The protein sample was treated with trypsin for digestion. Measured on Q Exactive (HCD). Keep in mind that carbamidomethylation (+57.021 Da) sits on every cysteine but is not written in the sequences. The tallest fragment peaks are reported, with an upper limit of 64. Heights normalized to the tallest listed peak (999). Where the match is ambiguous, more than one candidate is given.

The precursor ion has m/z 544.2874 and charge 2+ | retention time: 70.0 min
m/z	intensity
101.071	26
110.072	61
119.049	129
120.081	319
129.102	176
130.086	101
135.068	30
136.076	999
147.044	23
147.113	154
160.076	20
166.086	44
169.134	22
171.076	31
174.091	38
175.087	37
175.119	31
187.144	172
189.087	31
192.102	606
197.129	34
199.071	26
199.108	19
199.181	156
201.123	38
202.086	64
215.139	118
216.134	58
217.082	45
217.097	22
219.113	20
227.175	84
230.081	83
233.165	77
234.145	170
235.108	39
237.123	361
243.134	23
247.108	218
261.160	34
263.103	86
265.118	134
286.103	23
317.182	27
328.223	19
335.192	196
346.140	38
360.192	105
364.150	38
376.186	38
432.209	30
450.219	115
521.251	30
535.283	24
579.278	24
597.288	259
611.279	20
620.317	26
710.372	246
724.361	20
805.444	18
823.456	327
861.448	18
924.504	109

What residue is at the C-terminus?
Lysine, i.e. K.

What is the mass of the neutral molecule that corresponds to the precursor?
Multiplying (m/z − 1.00728) by 2 gives a neutral mass of 1086.560 Da.

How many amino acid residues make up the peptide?
It contains 9 residues.

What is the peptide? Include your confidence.
YTLLFDTSK, 99%

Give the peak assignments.
- 147.113: y1
- 234.145: y2
- 335.192: y3
- 450.219: y4
- 597.288: y5
- 710.372: y6
- 823.456: y7
- 924.504: y8
- 265.118: b2
- 129.102: y1-H2O
- 130.086: y1-NH3
- 216.134: y2-H2O
- 317.182: y3-H2O
- 432.209: y4-H2O
- 217.097: y4-NH3²⁺
- 579.278: y5-H2O
- 805.444: y7-H2O
- 247.108: b2-H2O
- 360.192: b3-H2O
- 237.123: a2
- 535.283: p-H2O²⁺
- 171.076: int. TS-H2O
- 187.144: int. TL-CO
- 189.087: int. TS
- 197.129: int. TL-H2O
- 199.071: int. DT-H2O
- 199.181: int. LL-CO
- 215.139: int. TL
- 217.082: int. DT
- 227.175: int. LL
- 233.165: int. LF-CO
- 235.108: int. FD-CO
- 261.160: int. LF
- 263.103: int. FD
- 328.223: int. TLL
- 346.140: int. FDT-H2O
- 364.150: int. FDT
- 376.186: int. LFD
- 120.081: immonium F
- 136.076: immonium Y

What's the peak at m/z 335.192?
Peak at m/z 335.192, assigned y3: the last 3 residues (TSK), charge 1+.

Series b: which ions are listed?
b2.